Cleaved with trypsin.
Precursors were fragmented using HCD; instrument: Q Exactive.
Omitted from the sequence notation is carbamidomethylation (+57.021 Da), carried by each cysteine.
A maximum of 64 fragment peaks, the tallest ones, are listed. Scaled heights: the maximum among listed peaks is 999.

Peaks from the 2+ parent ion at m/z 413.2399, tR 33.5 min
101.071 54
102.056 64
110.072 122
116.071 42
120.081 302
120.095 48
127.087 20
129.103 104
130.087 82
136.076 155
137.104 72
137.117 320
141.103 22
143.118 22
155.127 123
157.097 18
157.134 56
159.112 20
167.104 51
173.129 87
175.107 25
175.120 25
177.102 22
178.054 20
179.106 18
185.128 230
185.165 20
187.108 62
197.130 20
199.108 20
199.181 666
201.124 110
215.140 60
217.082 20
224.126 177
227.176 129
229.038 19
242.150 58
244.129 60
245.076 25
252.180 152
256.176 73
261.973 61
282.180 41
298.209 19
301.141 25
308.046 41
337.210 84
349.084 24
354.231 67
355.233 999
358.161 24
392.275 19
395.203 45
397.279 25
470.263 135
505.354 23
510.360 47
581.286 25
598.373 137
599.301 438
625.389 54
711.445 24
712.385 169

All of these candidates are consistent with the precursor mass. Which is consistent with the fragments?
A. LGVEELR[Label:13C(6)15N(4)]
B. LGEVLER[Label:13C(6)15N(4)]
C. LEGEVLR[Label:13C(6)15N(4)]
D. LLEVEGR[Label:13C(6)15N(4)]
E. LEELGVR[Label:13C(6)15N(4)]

D fits best.

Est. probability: 99%
Annotation: 185.128 y1, 242.150 y2, 470.263 y4, 599.301 y5, 712.385 y6, 227.176 b2, 581.286 y5-H2O, 199.181 a2, 358.161 int(EVE), 102.056 imm. E